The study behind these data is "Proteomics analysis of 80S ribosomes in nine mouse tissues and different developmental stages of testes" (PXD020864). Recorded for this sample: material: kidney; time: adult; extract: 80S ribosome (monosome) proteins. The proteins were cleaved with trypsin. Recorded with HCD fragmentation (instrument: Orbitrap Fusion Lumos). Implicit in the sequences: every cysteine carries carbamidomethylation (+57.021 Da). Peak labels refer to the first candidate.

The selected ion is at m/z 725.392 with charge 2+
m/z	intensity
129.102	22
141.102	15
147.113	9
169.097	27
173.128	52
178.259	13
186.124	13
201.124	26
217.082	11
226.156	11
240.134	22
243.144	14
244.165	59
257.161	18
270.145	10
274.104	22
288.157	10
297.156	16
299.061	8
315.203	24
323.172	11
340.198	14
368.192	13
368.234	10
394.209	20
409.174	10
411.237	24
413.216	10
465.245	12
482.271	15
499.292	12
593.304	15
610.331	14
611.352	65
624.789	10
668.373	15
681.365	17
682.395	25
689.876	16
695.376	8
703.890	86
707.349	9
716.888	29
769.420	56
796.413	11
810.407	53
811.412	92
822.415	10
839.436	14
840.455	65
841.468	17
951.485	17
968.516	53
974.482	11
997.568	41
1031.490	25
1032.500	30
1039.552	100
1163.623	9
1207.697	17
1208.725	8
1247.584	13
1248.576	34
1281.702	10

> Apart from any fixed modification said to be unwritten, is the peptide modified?
Yes, the following: carbamylation on K4.

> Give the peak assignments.
147.113 = y1; 244.165 = y2; 315.203 = y3; 611.352 = y6; 682.395 = y7; 769.420 = y8; 840.455 = y9; 968.516 = y10; 1039.552 = y11; 1281.702 = y13; 689.876 = y14++; 169.097 = b2; 240.134 = b3; 411.237 = b4; 482.271 = b5; 610.331 = b6; 681.365 = b7; 839.436 = b9; 129.102 = y1-H2O; 226.156 = y2-H2O; 951.485 = y10-NH3; 394.209 = b4-NH3; 465.245 = b5-NH3; 593.304 = b6-NH3; 822.415 = b9-NH3; 141.102 = a2; 716.888 = parent-NH3++; 243.144 = int(AK[Carbamyl]); 297.156 = int(PAQ); 340.198 = int(PAK[Carbamyl]); 368.192 = int(APAQ)

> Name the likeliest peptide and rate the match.
APAK[Carbamyl]AQASAPAQAPK
Certainty: 0.90

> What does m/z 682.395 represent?
m/z 682.395 is assigned as y7, that is, the last 7 residues (APAQAPK), charge 1+.

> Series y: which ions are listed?
y1, y2, y3, y6, y7, y8, y9, y10, y11, y13 and y14.

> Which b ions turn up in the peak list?
b2, b3, b4, b5, b6, b7 and b9.